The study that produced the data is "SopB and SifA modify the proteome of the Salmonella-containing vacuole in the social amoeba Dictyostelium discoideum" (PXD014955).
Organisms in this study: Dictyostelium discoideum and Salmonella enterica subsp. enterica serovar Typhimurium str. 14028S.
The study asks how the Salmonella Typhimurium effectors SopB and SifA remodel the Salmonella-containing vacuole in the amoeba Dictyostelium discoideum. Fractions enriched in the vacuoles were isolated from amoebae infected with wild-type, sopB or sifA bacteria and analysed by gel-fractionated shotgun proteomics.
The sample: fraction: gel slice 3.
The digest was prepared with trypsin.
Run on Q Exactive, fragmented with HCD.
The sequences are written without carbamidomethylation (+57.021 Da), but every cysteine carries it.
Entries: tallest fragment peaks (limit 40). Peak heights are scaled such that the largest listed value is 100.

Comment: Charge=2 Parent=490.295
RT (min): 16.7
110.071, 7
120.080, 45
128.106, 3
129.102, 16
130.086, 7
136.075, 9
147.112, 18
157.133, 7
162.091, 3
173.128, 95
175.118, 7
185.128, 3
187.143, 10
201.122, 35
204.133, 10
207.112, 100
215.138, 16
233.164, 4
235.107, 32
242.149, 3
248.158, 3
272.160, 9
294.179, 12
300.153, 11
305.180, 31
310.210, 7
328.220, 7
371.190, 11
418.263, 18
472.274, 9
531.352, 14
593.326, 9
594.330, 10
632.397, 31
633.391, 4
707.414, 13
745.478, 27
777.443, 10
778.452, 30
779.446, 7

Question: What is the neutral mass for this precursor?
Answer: That works out to 978.575 Da: (m/z − 1.00728) × 2.

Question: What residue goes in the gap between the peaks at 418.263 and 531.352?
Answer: gap=113.089; residue=leucine or isoleucine (L/I); residue mass=113.084

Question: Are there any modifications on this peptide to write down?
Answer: No reportable modification.

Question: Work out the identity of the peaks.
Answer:
120.080	imm(F)
129.102	y1-H2O
130.086	y1-NH3
147.112	y1
187.143	int IT-CO
201.122	y4-NH3 2+
204.133	y2
207.112	a2
215.138	int IT
235.107	b2
272.160	int ITG
305.180	y3
310.210	int ITI-H2O
328.220	int ITI
418.263	y4
531.352	y5
632.397	y6
745.478	y7

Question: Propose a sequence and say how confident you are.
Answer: SFITIITGK (almost certain, 99%)

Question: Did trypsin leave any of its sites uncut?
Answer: Zero missed sites.

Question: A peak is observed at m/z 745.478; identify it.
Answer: m/z 745.478 is identified as y7, representing the last 7 residues (ITIITGK), charge 1+.